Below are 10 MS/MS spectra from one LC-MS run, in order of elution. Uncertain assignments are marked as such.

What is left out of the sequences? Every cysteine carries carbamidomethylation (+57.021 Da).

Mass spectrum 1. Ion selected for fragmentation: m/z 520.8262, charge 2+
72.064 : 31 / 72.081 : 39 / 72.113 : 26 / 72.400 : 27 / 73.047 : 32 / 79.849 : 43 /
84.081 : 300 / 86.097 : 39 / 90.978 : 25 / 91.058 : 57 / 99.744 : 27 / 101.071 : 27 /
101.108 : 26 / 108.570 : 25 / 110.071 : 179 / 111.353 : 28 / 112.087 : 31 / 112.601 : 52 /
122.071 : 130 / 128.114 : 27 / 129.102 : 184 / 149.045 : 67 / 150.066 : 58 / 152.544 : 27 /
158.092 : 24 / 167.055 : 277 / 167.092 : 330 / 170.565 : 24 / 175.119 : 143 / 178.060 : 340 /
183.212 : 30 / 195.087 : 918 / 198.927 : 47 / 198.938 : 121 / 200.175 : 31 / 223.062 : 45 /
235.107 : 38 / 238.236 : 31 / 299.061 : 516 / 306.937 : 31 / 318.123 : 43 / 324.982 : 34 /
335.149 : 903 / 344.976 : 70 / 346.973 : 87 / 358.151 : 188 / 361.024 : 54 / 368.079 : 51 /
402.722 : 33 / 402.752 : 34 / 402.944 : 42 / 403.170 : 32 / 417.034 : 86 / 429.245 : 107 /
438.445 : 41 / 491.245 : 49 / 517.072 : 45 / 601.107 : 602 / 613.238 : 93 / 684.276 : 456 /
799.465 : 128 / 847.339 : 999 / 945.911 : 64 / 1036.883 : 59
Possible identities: unknown
Measured neutral mass: 1039.638 Da

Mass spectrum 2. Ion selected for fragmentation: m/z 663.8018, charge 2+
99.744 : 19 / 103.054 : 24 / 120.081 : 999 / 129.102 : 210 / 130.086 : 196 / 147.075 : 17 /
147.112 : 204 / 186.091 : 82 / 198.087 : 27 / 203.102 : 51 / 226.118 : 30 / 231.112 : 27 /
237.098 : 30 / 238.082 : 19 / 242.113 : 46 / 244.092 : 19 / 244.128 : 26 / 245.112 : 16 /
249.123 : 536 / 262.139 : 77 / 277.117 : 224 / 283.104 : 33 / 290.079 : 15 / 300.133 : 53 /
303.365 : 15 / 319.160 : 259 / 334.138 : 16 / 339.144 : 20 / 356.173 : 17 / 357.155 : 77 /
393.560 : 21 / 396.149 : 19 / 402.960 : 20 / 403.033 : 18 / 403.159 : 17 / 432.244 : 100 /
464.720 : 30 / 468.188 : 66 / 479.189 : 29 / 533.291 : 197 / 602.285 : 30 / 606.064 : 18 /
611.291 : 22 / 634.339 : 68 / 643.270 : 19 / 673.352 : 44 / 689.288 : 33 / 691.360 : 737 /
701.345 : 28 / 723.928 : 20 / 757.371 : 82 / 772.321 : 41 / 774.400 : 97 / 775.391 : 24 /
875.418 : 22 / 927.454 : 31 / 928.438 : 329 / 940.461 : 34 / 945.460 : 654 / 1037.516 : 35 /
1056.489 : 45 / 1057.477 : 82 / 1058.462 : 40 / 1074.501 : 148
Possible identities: no peptide assigned
Measured neutral mass: 1325.589 Da

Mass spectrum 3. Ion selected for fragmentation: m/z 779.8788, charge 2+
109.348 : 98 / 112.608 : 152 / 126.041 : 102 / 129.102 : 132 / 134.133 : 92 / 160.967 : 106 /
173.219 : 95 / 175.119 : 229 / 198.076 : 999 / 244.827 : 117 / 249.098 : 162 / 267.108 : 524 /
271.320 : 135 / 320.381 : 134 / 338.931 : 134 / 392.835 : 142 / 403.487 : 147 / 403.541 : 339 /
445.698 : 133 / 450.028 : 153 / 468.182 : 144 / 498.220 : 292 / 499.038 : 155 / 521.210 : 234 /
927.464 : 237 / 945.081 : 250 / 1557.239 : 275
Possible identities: no confident match
Measured neutral mass: 1557.743 Da

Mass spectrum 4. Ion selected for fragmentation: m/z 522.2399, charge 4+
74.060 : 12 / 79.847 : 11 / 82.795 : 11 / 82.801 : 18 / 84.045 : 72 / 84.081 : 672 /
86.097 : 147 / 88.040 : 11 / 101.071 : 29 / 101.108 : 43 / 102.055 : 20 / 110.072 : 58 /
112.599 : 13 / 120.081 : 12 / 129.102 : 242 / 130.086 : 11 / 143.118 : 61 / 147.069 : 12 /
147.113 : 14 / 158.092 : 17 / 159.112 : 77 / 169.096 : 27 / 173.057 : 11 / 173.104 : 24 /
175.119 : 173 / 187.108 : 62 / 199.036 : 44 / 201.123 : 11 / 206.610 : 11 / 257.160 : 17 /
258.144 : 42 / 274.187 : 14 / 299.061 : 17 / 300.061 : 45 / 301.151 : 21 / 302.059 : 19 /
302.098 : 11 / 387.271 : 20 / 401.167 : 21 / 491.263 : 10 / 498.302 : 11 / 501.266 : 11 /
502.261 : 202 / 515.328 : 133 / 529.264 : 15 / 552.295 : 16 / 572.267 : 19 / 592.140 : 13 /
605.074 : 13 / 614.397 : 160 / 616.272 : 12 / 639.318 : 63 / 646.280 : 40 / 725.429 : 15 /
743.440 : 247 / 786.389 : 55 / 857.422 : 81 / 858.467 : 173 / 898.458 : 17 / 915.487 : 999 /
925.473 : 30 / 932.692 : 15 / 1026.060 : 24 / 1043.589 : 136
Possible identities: no peptide assigned
Measured neutral mass: 2084.930 Da
A peptide near this m/z would explain some peaks: KGDEVQIVR (2+), giving y1 175.119, y2 274.187, b3 301.151, y3 387.271, y4 515.328, b5 529.264, y5 614.397, y6 743.440, y7 858.467, y8 915.487

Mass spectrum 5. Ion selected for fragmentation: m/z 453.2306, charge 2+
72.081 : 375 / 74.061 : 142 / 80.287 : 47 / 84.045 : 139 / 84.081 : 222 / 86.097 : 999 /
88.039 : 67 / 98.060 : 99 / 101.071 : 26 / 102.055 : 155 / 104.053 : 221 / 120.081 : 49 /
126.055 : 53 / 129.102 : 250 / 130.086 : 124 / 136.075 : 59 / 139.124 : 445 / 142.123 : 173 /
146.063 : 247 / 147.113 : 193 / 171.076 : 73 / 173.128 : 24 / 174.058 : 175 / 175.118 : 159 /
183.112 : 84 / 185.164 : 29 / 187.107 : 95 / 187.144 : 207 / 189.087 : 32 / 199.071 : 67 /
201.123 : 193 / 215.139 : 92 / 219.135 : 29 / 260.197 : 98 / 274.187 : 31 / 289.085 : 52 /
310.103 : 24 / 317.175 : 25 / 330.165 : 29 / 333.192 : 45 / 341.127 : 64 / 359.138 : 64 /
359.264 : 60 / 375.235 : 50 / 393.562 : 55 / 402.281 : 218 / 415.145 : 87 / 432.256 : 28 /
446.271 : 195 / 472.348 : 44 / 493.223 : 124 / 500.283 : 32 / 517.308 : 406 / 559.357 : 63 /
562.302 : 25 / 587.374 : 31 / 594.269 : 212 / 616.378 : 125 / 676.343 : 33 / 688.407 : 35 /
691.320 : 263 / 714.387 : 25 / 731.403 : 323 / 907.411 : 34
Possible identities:
  ITPTCWK (high)
Matched intensity: 36%
Measured neutral mass: 904.447 Da
Annotation: [(74.061, "T immonium"), (84.081, "K-NH3 immonium"), (86.097, "L/I immonium"), (129.102, "y1-H2O"), (130.086, "y1-NH3"), (147.113, "y1"), (187.144, "a2"), (215.139, "b2"), (333.192, "y2"), (341.127, "internal PTC-H2O"), (359.138, "internal PTC"), (493.223, "y3"), (594.269, "y4"), (691.320, "y5")]

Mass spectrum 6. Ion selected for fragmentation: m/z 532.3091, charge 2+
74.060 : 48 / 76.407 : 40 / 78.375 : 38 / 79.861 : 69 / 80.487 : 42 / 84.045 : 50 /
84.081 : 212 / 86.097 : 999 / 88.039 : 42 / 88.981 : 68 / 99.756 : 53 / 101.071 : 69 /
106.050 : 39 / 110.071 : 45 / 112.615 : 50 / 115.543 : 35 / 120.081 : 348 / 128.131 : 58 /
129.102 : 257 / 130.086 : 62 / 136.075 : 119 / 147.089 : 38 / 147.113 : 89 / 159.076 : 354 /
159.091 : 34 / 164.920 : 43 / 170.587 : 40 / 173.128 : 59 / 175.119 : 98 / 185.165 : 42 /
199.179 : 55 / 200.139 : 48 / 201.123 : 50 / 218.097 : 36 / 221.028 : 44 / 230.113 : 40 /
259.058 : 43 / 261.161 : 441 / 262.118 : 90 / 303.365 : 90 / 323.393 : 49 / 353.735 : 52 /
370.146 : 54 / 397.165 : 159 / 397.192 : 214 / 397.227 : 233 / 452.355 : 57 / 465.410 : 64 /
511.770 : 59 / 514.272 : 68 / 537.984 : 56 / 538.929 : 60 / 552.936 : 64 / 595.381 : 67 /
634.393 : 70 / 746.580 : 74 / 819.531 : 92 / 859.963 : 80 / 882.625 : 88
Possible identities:
  SAASIFNIIK (low)
Measured neutral mass: 1062.604 Da
Annotation: [(84.081, "K-NH3 immonium"), (86.097, "L/I immonium"), (120.081, "F immonium"), (129.102, "y1-H2O"), (130.086, "y1-NH3"), (147.113, "y1"), (159.076, "b2"), (230.113, "b3"), (634.393, "y5")]

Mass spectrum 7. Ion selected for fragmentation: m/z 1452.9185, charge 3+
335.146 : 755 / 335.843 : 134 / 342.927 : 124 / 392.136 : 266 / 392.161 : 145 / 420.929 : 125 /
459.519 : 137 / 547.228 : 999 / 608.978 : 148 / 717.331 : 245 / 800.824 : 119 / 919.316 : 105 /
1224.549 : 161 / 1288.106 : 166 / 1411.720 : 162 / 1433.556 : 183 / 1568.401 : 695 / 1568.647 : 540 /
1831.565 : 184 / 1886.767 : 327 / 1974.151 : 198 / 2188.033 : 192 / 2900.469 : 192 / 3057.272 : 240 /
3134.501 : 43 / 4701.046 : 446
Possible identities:
  TQDSDWDGLLNHVDEDDDNDGIPDIEDEDANGDGIPDCR (low)
Measured neutral mass: 4355.734 Da
Annotation: [(335.146, "y2"), (547.228, "y4"), (717.331, "y6"), (1433.556, "y13")]

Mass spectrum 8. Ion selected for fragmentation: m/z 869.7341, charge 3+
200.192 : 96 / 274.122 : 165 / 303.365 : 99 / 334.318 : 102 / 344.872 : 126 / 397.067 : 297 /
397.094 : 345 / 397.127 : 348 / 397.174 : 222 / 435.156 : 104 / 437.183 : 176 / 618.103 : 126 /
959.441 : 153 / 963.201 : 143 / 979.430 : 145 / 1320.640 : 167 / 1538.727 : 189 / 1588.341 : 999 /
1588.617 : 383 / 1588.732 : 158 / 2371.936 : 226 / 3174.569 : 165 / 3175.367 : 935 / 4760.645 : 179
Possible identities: no peptide assigned
Measured neutral mass: 2606.180 Da

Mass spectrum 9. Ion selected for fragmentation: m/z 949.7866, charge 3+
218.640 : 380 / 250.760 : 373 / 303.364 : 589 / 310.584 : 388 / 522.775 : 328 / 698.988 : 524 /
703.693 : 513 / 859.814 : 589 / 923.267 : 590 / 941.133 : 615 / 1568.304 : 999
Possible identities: none found
Measured neutral mass: 2846.338 Da

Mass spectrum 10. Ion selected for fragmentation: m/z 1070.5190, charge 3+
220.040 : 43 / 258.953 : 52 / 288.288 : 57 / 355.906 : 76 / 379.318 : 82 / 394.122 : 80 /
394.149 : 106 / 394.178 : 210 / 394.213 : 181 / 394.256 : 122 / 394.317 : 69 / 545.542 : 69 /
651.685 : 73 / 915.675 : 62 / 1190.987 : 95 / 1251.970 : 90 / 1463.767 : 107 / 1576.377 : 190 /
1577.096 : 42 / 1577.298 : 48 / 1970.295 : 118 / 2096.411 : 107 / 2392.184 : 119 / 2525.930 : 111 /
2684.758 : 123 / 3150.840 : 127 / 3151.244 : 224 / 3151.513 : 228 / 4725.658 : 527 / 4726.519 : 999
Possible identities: unassigned
Measured neutral mass: 3208.535 Da

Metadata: The material is from Schistosoma mansoni. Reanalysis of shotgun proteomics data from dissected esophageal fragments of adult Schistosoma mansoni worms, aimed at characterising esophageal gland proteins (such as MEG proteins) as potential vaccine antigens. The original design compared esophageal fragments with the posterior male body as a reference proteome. Recorded for this sample: material: esophageal fragment of adult worm; time: adult, 45 days after mouse infection. The sample was digested using trypsin. The mass spectrometer used for acquisition was Q Exactive HF.